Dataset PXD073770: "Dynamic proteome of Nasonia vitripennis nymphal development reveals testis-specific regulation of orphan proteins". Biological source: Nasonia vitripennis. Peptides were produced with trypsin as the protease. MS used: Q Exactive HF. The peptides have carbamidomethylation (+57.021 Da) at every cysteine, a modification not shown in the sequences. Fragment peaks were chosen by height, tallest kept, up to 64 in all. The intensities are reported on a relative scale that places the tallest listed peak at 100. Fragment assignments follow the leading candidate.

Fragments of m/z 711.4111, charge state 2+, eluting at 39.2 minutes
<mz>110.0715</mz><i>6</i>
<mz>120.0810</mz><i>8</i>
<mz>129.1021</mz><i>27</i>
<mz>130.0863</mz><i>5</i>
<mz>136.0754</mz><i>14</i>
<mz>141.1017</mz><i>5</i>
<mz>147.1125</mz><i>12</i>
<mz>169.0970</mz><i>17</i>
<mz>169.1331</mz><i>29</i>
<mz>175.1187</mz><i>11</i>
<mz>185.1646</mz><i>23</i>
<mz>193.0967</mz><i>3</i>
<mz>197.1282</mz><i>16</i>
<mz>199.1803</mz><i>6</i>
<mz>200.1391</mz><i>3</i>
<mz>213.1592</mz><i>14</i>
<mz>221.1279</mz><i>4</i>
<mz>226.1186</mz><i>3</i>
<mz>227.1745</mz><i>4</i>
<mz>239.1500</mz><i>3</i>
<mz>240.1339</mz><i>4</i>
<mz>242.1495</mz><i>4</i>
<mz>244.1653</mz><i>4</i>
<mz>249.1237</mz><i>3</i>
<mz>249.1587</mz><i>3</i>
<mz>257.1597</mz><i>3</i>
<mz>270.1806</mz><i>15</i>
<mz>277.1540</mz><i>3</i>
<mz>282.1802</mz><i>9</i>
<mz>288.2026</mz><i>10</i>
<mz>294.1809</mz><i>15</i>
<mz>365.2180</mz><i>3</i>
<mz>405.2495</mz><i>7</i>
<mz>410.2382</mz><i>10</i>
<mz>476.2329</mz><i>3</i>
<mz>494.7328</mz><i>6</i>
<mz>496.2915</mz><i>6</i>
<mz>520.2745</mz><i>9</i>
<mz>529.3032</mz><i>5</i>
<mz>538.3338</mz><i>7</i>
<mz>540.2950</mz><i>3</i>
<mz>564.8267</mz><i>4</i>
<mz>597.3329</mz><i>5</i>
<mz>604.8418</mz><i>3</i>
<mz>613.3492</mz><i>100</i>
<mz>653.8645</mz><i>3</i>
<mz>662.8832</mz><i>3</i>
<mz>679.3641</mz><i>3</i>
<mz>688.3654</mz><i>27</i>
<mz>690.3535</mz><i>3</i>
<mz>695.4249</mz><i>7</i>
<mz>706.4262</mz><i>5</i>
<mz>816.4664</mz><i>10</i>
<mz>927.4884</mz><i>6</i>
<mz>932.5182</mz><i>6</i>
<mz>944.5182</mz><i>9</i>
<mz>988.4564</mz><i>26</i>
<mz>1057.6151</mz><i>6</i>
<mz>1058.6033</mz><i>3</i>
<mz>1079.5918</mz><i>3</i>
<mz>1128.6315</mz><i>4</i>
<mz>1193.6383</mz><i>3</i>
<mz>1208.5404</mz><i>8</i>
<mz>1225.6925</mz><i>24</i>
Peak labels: 147.1125 y_1, 520.2745 y_4, 688.3654 y_6, 816.4664 y_7, 944.5182 y_8, 529.3032 y_9^2, 1225.6925 y_11, 613.3492 y_11^2, 662.8832 y_12^2, 197.1282 b_2, 294.1809 b_3, 365.2180 b_4, 1128.6315 b_11, 564.8267 b_11^2, 129.1021 y_1-H2O, 130.0863 y_1-NH3, 277.1540 y_2-NH3, 927.4884 y_8-NH3, 604.8418 y_11-NH3^2, 169.1331 a_2, 141.1017 int(PA-CO), 169.0970 int(PA), 242.1495 int(IQ), 257.1597 int(QK), 282.1802 int(PAI), 410.2382 int(PAIQ), 538.3338 int(PAIQK), 120.0810 Imm-F
Putative peptide: PVPAIQKPAPEFK (prob. 99%)
Elemental formula: C68H108N16O17
Theoretical neutral mass: 1420.8078 Da
Intensity explained: 61%
Protein match: thioredoxin-dependent peroxiredoxin (100116729, A0A7M7LLE0)
Residues: 2-14
Taxon: Nasonia vitripennis